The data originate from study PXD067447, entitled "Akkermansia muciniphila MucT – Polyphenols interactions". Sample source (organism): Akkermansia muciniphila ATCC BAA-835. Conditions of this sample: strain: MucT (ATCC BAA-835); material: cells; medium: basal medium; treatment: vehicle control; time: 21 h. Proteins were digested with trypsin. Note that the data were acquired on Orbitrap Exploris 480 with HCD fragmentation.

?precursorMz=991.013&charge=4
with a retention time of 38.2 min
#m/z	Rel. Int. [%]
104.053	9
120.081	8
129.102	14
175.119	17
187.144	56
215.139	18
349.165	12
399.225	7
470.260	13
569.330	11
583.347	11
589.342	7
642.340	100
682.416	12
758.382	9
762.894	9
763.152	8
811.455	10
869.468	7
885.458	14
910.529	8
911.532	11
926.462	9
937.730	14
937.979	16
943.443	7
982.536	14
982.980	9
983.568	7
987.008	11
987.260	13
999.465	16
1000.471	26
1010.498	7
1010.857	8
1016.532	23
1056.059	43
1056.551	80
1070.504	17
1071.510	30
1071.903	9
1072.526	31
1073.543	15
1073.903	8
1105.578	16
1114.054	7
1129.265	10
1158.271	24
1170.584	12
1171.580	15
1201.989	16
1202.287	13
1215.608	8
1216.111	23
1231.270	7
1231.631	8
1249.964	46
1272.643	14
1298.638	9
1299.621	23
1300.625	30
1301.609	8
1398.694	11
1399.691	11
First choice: TLGSMSATGQDKIKIGFDPMLPGFRHLPFNDLETAR
How sure: 0.60
Close rivals: none of these (0.40)
Explained peaks: {"y1": 175.12, "y15(2+)": 885.46, "y21(2+)": 1215.61, "b2": 215.14, "a2": 187.14, "imm(M)": 104.05, "imm(F)": 120.08}